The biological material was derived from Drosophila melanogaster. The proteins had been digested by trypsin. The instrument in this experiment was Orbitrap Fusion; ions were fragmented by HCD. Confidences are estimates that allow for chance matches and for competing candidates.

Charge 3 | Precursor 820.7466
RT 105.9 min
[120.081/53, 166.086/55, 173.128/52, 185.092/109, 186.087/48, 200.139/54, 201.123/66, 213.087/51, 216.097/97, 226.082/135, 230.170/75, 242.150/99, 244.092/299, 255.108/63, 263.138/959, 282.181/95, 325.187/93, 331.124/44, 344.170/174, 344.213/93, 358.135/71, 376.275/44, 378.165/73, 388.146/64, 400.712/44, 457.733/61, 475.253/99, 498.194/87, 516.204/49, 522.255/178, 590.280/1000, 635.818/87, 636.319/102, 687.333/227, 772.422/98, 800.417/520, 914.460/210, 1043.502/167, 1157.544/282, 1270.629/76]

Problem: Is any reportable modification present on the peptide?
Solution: Yes, the peptide has a TMT 6/10/11-plex tag on the N-terminus.

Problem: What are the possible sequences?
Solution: [TMT6plex]-NMDPLNENIVSLLQGSQDPF [firm, 99%]

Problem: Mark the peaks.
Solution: {"y1": 166.09, "y2": 263.14, "y3": 378.17, "b1": 344.21, "b2": 475.25, "b3": 590.28, "b4": 687.33, "b5": 800.42, "b6": 914.46, "b7": 1043.50, "b8": 1157.54, "b9": 1270.63, "a5": 772.42, "internal-SL-CO": 173.13, "internal-DP-CO": 185.09, "internal-QG": 186.09, "internal-SL": 201.12, "internal-DP": 213.09, "internal-SQ": 216.10, "internal-NE-H2O": 226.08, "internal-LQ": 242.15, "internal-NE": 244.09, "internal-PLN": 325.19, "internal-SQD": 331.12, "internal-NEN": 358.14, "internal-GSQD": 388.15, "imm F": 120.08, "whole tag": 230.17}

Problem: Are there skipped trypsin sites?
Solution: The peptide contains none.

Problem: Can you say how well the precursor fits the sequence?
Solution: Error -1.0 ppm vs. calculated m/z 820.7475.

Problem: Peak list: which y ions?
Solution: y1, y2 and y3.